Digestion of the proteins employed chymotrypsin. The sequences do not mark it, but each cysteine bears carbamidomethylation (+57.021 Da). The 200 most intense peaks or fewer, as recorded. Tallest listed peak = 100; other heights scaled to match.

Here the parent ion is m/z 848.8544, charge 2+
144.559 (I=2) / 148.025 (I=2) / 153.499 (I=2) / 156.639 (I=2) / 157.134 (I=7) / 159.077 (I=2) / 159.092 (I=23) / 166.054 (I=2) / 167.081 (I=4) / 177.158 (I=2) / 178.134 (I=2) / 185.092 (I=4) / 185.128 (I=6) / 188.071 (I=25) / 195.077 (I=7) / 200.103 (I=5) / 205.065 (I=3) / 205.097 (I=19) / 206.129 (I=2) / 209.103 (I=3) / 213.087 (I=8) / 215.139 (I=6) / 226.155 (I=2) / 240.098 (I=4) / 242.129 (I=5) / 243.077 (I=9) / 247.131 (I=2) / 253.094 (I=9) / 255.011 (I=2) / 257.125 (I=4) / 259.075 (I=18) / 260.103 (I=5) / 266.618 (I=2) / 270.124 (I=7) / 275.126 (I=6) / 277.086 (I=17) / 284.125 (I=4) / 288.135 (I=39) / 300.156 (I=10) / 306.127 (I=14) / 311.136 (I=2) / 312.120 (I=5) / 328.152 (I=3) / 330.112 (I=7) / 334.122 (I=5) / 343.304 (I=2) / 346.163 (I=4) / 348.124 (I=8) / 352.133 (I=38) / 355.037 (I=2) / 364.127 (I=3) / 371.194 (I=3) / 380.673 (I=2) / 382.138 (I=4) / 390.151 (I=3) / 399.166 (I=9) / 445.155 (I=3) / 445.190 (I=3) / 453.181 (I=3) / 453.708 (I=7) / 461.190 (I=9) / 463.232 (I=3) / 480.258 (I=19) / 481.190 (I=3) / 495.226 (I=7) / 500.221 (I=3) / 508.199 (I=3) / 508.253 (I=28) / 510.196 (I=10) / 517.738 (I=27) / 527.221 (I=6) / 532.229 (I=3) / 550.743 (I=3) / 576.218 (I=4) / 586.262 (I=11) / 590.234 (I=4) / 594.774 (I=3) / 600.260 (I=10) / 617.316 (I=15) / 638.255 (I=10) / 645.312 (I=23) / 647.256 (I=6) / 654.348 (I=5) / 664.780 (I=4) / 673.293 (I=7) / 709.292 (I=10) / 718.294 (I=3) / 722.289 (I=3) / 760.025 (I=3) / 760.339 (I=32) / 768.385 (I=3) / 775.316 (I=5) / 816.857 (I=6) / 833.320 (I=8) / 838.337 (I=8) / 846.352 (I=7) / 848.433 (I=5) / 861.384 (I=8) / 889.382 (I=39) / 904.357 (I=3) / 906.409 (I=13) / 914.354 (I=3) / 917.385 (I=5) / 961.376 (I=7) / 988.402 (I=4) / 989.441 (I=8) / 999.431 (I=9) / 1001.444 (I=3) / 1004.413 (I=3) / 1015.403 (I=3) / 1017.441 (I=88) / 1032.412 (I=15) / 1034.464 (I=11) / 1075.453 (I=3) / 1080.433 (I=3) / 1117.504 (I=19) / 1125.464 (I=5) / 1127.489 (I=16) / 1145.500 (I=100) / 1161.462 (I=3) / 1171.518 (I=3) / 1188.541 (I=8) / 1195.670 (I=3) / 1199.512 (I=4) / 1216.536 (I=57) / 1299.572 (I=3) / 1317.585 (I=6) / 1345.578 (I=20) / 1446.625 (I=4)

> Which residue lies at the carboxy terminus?
Tryptophan (W).

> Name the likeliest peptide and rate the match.
LADAHHDEQQAEM[Oxidation]W, probability 99%

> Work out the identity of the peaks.
1145.500 is b(10), 1017.441 is b(9), 1216.536 is b(11), 889.382 is b(8), 288.135 is y(2)-CH4SO, 352.133 is y(2), 760.339 is b(7), 508.253 is b(5), 645.312 is b(6), 159.092 is Imm-W, 1345.578 is b(12), 480.258 is a(5), 1117.504 is a(10), 205.097 is y(1), 259.075 is int. EM[Oxidation]-H2O, 277.086 is int. EM[Oxidation], 1127.489 is b(10)-H2O, 617.316 is a(6), 510.196 is int. HDEQ, 300.156 is b(3), 600.260 is b(11)-NH3^2, 461.190 is int. DAHH, 999.431 is b(9)-H2O, 253.094 is int. HD, 989.441 is a(9), 348.124 is int. AEM[Oxidation], 861.384 is a(8), 1188.541 is a(11), 157.134 is a(2), 330.112 is int. AEM[Oxidation]-H2O, 673.293 is b(12)^2, 185.128 is b(2), 275.126 is int. HH, 816.857 is parent-CH4SO^2, 1317.585 is a(12), 1125.464 is y(9)-CH4SO, 334.122 is y(2)-H2O, 200.103 is int. QA, 382.138 is int. HDE, 257.125 is int. QQ, 988.402 is y(8)-CH4SO, 346.163 is int. AHH, 664.780 is b(12)-NH3^2, 1199.512 is b(11)-NH3, 209.103 is int. AH, 500.221 is b(9)-H2O^2, 364.127 is int. HDE-H2O, 390.151 is int. HHD, 445.190 is b(8)^2, 371.194 is b(4), 380.673 is b(7)^2, 247.131 is int. HH-CO

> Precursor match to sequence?
Calculation gives m/z 848.8546, hence an error of -0.3 ppm.

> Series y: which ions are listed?
y1 and y2.

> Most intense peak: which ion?
mz=1145.500; ion=b(10); description=the first 10 residues (LADAHHDEQQ), charge 1+